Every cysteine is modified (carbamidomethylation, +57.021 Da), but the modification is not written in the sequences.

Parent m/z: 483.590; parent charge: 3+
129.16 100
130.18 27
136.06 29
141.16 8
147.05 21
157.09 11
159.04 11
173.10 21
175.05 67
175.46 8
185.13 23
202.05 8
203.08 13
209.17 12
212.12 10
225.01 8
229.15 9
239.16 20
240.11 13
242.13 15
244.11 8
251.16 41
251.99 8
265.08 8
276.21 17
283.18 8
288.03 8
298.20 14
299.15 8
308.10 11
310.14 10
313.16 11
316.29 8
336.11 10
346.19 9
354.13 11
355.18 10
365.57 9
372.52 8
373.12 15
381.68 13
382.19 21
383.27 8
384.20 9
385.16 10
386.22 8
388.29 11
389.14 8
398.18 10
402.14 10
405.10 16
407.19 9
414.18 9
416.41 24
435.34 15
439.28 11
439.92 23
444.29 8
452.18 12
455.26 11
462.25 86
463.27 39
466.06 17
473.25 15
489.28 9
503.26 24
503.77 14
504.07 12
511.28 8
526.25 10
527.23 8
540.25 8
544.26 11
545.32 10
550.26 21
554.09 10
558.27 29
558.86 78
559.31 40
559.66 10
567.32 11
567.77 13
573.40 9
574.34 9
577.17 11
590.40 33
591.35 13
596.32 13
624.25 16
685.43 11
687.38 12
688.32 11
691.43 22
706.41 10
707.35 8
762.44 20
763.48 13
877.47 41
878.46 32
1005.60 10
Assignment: DSIQKDATKWTR [0.99]
Elemental formula: C62H101N19O21
Theoretical neutral mass: 1447.7419 Da
Explained intensity: 26%
Cleavages seen: 9 of 11
Source protein: Adenosylhomocysteinase (CHLRE_03g204250v5, A8IXE0)
Position in protein: 182-193
Order not fixed by the main ion series: D1-S2, T11-R12
Identified fragments: {"157.09": "y1-H2O", "159.04": "W immonium", "175.05": "y1 or a2", "203.08": "b2", "276.21": "y2", "298.20": "b3-H2O", "381.68": "y6 2+", "439.28": "y7 2+", "462.25": "y3", "503.26": "y8 2+", "567.32": "y9 2+", "590.40": "y4", "591.35": "y4 isotope", "687.38": "b6", "691.43": "y5", "762.44": "y6", "763.48": "y6 isotope", "877.47": "y7", "1005.60": "y8"}

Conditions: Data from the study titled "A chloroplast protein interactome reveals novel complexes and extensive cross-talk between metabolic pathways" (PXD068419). Origin (species): Chlamydomonas reinhardtii. The protease here was trypsin. The spectra were recorded on Orbitrap Fusion Lumos. Fragment masses are of low resolution, good to about 0.5 m/z.